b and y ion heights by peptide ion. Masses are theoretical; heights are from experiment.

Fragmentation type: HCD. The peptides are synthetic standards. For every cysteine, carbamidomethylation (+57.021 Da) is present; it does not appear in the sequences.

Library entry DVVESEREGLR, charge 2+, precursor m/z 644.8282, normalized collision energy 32
	175.119 -> I=40 (y1)
	215.103 -> I=36 (b2)
	288.203 -> I=2 (y2)
	314.171 -> I=10 (b3)
	315.688 -> I=23 (y5++)
	345.224 -> I=24 (y3)
	423.725 -> I=32 (y7++)
	443.214 -> I=4 (b4)
	474.267 -> I=5 (y4)
	488.246 -> I=3 (y8++)
	537.781 -> I=11 (y9++)
	587.315 -> I=100 (y10++)
	630.368 -> I=5 (y5)
	815.389 -> I=4 (b7)
	846.443 -> I=3 (y7)
	944.432 -> I=14 (b8)
	975.485 -> I=3 (y8)
	1001.453 -> I=3 (b9)
	1114.537 -> I=14 (b10)

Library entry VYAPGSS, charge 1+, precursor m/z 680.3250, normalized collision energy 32
	193.082 -> I=6 (y2)
	250.103 -> I=4 (y3)
	263.139 -> I=18 (b2)
	334.176 -> I=4 (b3)
	347.156 -> I=100 (y4)
	418.193 -> I=17 (y5)

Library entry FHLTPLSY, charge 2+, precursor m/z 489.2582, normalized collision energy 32
	182.081 -> I=100 (y1)
	269.113 -> I=62 (y2)
	285.135 -> I=58 (b2)
	298.663 -> I=5 (b5++)
	382.197 -> I=1 (y3)
	398.219 -> I=45 (b3)
	398.721 -> I=3 (b7++)
	479.250 -> I=3 (y4)
	499.266 -> I=53 (b4)
	596.319 -> I=10 (b5)
	709.403 -> I=15 (b6)
	796.435 -> I=5 (b7)

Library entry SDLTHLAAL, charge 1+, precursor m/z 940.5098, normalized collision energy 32
	316.150 -> I=5 (b3)
	417.198 -> I=8 (b4)
	524.319 -> I=27 (y5)
	554.257 -> I=100 (b5)
	667.341 -> I=99 (b6)
	738.378 -> I=74 (b7)
	809.415 -> I=38 (b8)

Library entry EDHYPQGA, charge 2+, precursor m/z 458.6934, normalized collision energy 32
	147.076 -> I=100 (y2)
	275.135 -> I=3 (y3)
	372.188 -> I=8 (y4)
	382.136 -> I=100 (b3)
	545.199 -> I=83 (b4)
	642.252 -> I=15 (b5)
	770.310 -> I=14 (b6)
	827.332 -> I=5 (b7)

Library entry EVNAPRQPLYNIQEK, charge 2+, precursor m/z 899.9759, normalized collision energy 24
	276.155 -> I=67 (y2)
	404.214 -> I=67 (y3)
	698.373 -> I=33 (b12++)
	785.920 -> I=33 (y13++)
	826.923 -> I=33 (b14++)
	835.455 -> I=33 (y14++)
	1005.548 -> I=33 (b9)
	1168.611 -> I=67 (b10)
	1282.654 -> I=33 (b11)
	1395.738 -> I=100 (b12)
	1523.797 -> I=67 (b13)

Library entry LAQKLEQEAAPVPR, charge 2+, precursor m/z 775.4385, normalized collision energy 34
	175.119 -> I=44 (y1)
	185.128 -> I=32 (b2)
	272.172 -> I=25 (y2)
	313.187 -> I=16 (b3)
	441.282 -> I=7 (b4)
	468.293 -> I=32 (y4)
	539.330 -> I=17 (y5)
	554.366 -> I=15 (b5)
	555.301 -> I=9 (y10++)
	610.367 -> I=28 (y6)
	619.349 -> I=16 (y11++)
	683.409 -> I=5 (b6)
	739.410 -> I=17 (y7)
	867.468 -> I=41 (y8)
	996.511 -> I=100 (y9)
	1109.595 -> I=100 (y10)
	1237.690 -> I=30 (y11)

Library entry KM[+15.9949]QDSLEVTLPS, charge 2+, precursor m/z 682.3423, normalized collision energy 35
	106.050 -> I=1 (y1)
	203.103 -> I=100 (y2)
	316.187 -> I=4 (y3)
	424.695 -> I=5 (b7++)
	474.229 -> I=1 (b8++)
	519.223 -> I=2 (b4)
	524.753 -> I=4 (b9++)
	606.255 -> I=3 (b5)
	719.339 -> I=9 (b6)
	848.382 -> I=15 (b7)
	947.450 -> I=5 (b8)
	1048.498 -> I=5 (b9)
	1161.582 -> I=4 (b10)

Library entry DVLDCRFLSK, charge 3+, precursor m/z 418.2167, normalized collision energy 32
	147.113 -> I=70 (y1)
	215.103 -> I=30 (b2)
	234.145 -> I=53 (y2)
	347.229 -> I=10 (y3)
	405.718 -> I=100 (y6++)
	463.232 -> I=53 (y7++)
	494.297 -> I=7 (y4)
	519.774 -> I=93 (y8++)
	569.308 -> I=7 (y9++)
	650.398 -> I=7 (y5)
	810.429 -> I=27 (y6)
	925.456 -> I=33 (y7)

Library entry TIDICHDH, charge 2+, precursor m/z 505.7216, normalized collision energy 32
	156.077 -> I=8 (y1)
	215.139 -> I=20 (b2)
	271.104 -> I=20 (y2)
	330.166 -> I=22 (b3)
	398.656 -> I=16 (y6++)
	408.163 -> I=24 (y3)
	455.198 -> I=6 (y7++)
	568.193 -> I=33 (y4)
	681.277 -> I=19 (y5)
	796.304 -> I=100 (y6)

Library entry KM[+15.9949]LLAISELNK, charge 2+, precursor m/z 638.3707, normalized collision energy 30
	147.113 -> I=41 (y1)
	261.156 -> I=56 (y2)
	276.138 -> I=28 (b2)
	389.222 -> I=18 (b3)
	451.754 -> I=3 (b8++)
	502.306 -> I=20 (b4)
	503.282 -> I=13 (y4)
	508.296 -> I=1 (b9++)
	573.343 -> I=20 (b5)
	574.323 -> I=8 (y10++)
	590.314 -> I=56 (y5)
	686.427 -> I=33 (b6)
	703.398 -> I=43 (y6)
	773.459 -> I=9 (b7)
	774.436 -> I=85 (y7)
	887.520 -> I=58 (y8)
	902.502 -> I=35 (b8)
	1000.604 -> I=100 (y9)
	1015.586 -> I=23 (b9)
	1129.629 -> I=11 (b10)
	1147.639 -> I=53 (y10)

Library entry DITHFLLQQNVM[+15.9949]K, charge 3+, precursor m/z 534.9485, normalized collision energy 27
	147.113 -> I=8 (y1)
	229.118 -> I=9 (b2)
	294.148 -> I=15 (y2)
	307.650 -> I=1 (b5++)
	318.163 -> I=4 (y5++)
	364.192 -> I=6 (b6++)
	382.192 -> I=9 (y6++)
	393.217 -> I=10 (y3)
	420.734 -> I=10 (b7++)
	438.734 -> I=5 (y7++)
	467.225 -> I=10 (b4)
	484.764 -> I=8 (b8++)
	507.260 -> I=27 (y4)
	548.793 -> I=3 (b9++)
	605.814 -> I=2 (b10++)
	614.293 -> I=36 (b5)
	635.318 -> I=43 (y5)
	655.349 -> I=5 (b11++)
	687.864 -> I=21 (y11++)
	727.377 -> I=100 (b6)
	763.377 -> I=26 (y6)
	840.461 -> I=40 (b7)
	876.461 -> I=7 (y7)
	968.520 -> I=10 (b8)
	989.545 -> I=1 (y8)
	1136.613 -> I=4 (y9)

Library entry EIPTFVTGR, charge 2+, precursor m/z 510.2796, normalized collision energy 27
	175.119 -> I=1 (y1)
	232.140 -> I=1 (y2)
	243.134 -> I=6 (b2)
	333.188 -> I=5 (y3)
	389.216 -> I=100 (y7++)
	432.257 -> I=8 (y4)
	579.325 -> I=19 (y5)
	680.373 -> I=12 (y6)
	777.425 -> I=40 (y7)

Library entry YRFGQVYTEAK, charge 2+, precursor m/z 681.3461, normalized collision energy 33
	147.113 -> I=66 (y1)
	218.150 -> I=100 (y2)
	320.172 -> I=12 (b2)
	326.664 -> I=4 (b5++)
	347.193 -> I=15 (y3)
	376.198 -> I=7 (b6++)
	448.240 -> I=24 (y4)
	457.730 -> I=4 (b7++)
	467.240 -> I=1 (b3)
	508.253 -> I=14 (b8++)
	524.262 -> I=5 (b4)
	572.775 -> I=4 (b9++)
	599.814 -> I=3 (y10++)
	611.304 -> I=16 (y5)
	652.320 -> I=39 (b5)
	710.372 -> I=5 (y6)
	751.389 -> I=70 (b6)
	895.452 -> I=5 (y8)
	914.452 -> I=42 (b7)
	1015.500 -> I=24 (b8)
	1042.520 -> I=11 (y9)
	1144.542 -> I=76 (b9)
	1215.579 -> I=30 (b10)